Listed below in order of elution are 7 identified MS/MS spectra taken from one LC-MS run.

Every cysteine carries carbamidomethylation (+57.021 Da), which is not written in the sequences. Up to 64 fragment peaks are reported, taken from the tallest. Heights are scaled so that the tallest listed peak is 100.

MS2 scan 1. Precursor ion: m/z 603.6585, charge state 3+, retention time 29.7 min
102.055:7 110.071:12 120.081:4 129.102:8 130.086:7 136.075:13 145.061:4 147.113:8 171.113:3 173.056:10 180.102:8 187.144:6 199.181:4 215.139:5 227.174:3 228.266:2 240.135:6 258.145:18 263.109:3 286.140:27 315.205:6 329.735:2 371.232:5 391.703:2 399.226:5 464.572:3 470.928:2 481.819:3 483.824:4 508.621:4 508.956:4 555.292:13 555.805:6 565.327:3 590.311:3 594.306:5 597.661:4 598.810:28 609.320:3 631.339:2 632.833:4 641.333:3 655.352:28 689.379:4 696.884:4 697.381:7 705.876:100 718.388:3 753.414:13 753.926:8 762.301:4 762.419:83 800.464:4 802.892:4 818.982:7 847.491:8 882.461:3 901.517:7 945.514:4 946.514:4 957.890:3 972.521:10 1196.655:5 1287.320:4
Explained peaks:
- y1, 147.113
- y3, 315.205
- y9, 972.521
- y10++, 555.292
- y11++, 598.810
- y12++, 655.352
- y13++, 705.876
- y14++, 762.419
- b2, 173.056
- b3, 286.140
- b4, 399.226
- y1-H2O, 129.102
- y1-NH3, 130.086
- y14-H2O++, 753.414
- a2, 145.061
- a3, 258.145
- a4, 371.232
- prec-H2O+++, 597.661
- internal-GI, 171.113
- internal-LT-CO, 187.144
- internal-IL-CO, 199.181
- internal-LT, 215.139
- internal-IL, 227.174
- H immonium, 110.071
Candidate: N[Deamidated]GILTISHATSNRQPAK
Probability: 0.99
Also possible: -
Share of listed intensity explained: 70%
Precursor neutral mass: 1807.954 Da

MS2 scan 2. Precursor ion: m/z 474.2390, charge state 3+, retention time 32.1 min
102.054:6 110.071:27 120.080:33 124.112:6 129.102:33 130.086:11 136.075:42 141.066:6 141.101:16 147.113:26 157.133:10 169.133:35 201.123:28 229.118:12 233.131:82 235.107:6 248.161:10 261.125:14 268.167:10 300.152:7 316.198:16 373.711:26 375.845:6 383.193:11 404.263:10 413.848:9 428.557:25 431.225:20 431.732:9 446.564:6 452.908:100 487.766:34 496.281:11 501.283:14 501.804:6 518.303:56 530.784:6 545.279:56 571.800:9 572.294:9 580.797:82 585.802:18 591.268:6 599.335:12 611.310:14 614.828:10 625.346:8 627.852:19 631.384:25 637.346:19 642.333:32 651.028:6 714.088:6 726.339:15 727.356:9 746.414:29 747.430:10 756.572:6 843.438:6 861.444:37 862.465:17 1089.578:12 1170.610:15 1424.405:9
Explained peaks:
- y1, 147.113
- y2, 248.161
- y3, 404.263
- y4, 518.303
- y5, 631.384
- y5++, 316.198
- y6, 746.414
- y6++, 373.711
- y7, 861.444
- y7++, 431.225
- y8++, 487.766
- y9++, 545.279
- y10++, 580.797
- y11++, 637.346
- b2, 261.125
- y1-H2O, 129.102
- y1-NH3, 130.086
- y4-NH3, 501.283
- y7-H2O, 843.438
- y10-H2O++, 571.800
- b3-CH4SO, 268.167
- b4-CH4SO, 383.193
- a2, 233.131
- prec-CH4SO+++, 452.908
- internal-DL-CO, 201.123
- internal-DL, 229.118
Candidate: M[Oxidation]LADLDDLNRTK
Probability: 0.99
Also possible: -
Share of listed intensity explained: 60%
Precursor neutral mass: 1419.695 Da

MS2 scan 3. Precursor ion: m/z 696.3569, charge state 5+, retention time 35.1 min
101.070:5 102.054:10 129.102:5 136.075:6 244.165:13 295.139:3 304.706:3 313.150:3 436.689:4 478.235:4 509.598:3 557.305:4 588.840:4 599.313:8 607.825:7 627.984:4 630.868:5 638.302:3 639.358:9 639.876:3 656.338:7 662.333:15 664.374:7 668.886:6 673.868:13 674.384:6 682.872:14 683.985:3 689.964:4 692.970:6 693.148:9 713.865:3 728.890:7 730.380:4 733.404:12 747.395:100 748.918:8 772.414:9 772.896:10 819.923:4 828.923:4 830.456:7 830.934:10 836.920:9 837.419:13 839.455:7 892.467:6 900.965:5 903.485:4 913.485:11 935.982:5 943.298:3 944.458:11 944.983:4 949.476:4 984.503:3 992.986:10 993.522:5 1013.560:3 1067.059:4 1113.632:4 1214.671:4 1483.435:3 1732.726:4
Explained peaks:
- y2, 244.165
- y5, 599.313
- y11++, 607.825
- y13++, 728.890
- y15++, 836.920
- y17++, 944.458
- y18++, 992.986
- y18+++, 662.333
- b10++, 588.840
- b11++, 639.358
- b12++, 682.872
- b13++, 747.395
- b15++, 839.455
- b16++, 903.485
- y1-H2O, 129.102
- b12-H2O++, 673.868
- b15-NH3++, 830.934
- internal-PSQ-H2O, 295.139
- internal-PSQ, 313.150
- Q immonium, 101.070
- E immonium, 102.054
- Y immonium, 136.075
- y15++ 13C, 837.419
Candidate: FRVRAINVYGTSEPSQESELTTVGEKPEEPK
Probability: 0.90
Also possible: -
Share of listed intensity explained: 58%
Precursor neutral mass: 3476.748 Da

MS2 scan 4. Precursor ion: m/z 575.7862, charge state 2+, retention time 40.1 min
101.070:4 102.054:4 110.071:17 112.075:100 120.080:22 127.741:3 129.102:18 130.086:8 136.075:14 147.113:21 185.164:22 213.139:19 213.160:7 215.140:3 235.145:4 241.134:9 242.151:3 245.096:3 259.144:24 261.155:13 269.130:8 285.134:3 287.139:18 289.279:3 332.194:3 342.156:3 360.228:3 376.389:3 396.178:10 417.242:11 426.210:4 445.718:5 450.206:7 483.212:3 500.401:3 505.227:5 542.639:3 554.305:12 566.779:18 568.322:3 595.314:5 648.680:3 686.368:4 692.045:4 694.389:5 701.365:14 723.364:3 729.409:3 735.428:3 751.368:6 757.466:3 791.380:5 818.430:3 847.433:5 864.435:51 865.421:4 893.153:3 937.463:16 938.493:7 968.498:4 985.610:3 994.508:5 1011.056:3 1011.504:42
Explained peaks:
- y1, 147.113
- y2, 261.155
- y3, 360.228
- y4, 417.242
- y5, 554.305
- y6, 701.365
- y7, 864.435
- y8, 1011.504
- b2, 287.139
- b3, 450.206
- b6++, 396.178
- b7++, 445.718
- y1-H2O, 129.102
- y1-NH3, 130.086
- b2-H2O, 269.130
- a1, 112.075
- a2, 259.144
- prec-H2O++, 566.779
- internal-FH, 285.134
- internal-FHG, 342.156
- H immonium, 110.071
- F immonium, 120.080
- Y immonium, 136.075
Candidate: [Acetyl]-PFYFHGVNK
Probability: 0.99
Also possible: -
Share of listed intensity explained: 69%
Precursor neutral mass: 1149.558 Da

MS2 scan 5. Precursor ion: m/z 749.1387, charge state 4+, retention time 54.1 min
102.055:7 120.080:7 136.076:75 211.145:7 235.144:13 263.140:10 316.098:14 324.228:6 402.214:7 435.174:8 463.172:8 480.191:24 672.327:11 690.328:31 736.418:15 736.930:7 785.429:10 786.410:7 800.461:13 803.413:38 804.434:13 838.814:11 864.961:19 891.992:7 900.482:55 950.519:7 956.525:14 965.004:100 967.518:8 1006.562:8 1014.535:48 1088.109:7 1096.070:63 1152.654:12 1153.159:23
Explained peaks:
- y12++, 736.418
- y14++, 864.961
- y15++, 900.482
- y16++, 965.004
- y17++, 1014.535
- y18++, 1096.070
- b4, 480.191
- b6, 690.328
- b7, 803.413
- b3-NH3, 316.098
- internal-PL, 211.145
- internal-YV-CO, 235.144
- internal-YV, 263.140
- internal-PLI, 324.228
- E immonium, 102.055
- F immonium, 120.080
- Y immonium, 136.076
Candidate: QM[Oxidation]GFPLIYVEAEQVEDDRLLRLSQK
Probability: 0.90
Also possible: -
Share of listed intensity explained: 75%
Precursor neutral mass: 2992.526 Da

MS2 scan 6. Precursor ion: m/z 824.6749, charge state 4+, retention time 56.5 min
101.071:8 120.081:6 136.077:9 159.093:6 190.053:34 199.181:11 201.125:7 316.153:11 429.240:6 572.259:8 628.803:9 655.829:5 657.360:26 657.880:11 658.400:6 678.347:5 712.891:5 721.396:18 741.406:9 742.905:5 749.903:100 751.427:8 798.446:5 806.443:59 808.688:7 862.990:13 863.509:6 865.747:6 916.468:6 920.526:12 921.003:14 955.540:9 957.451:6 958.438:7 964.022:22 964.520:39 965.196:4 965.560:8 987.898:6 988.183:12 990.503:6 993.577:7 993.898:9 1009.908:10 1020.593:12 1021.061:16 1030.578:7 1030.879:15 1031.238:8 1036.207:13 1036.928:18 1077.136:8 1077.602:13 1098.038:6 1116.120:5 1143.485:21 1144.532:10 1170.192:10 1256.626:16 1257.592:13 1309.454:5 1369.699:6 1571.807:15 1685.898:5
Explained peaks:
- y12++, 657.360
- y13++, 721.396
- y14++, 749.903
- y15++, 806.443
- y16++, 862.990
- y18++, 964.022
- y26+++, 964.520
- y28+++, 1036.207
- b1, 190.053
- b9, 1143.485
- b9++, 572.259
- y13-NH3++, 712.891
- b20-NH3++, 1098.038
- internal-LS, 201.125
- internal-LSD, 316.153
- Q immonium, 101.071
- F immonium, 120.081
- W immonium, 159.093
Candidate: [Acetyl]-M[Oxidation]QSTSNHLWLLSDILGQGATANVFRGRHK
Probability: 0.90
Also possible: -
Share of listed intensity explained: 50%
Precursor neutral mass: 3294.670 Da

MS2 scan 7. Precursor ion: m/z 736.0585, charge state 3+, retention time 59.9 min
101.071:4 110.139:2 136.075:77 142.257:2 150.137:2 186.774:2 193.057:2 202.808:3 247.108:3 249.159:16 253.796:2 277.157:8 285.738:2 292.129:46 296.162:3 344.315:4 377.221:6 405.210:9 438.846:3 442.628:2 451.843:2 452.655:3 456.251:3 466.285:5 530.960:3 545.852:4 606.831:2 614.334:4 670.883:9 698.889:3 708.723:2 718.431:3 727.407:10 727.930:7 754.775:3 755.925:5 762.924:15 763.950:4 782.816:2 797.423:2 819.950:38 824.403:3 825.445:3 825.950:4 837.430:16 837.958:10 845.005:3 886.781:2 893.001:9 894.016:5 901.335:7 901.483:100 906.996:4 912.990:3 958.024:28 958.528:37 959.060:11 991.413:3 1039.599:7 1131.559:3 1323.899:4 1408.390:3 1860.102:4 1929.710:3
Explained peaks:
- y3, 466.285
- y9++, 614.334
- y11++, 727.407
- y13++, 819.950
- y14++, 901.483
- y15++, 958.024
- b3, 292.129
- b4, 405.210
- b13++, 762.924
- b14-H2O++, 797.423
- a2, 101.071
- internal-YI-CO, 249.159
- internal-YI, 277.157
- Y immonium, 136.075
- y15++ 13C, 958.528
Candidate: GAYIYNALIEFIRSEYRK
Probability: 0.90
Also possible: -
Share of listed intensity explained: 67%
Precursor neutral mass: 2205.154 Da

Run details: This sample is of Homo sapiens origin. The protein sample was treated with trypsin for digestion. For these spectra the fragmentation method was HCD.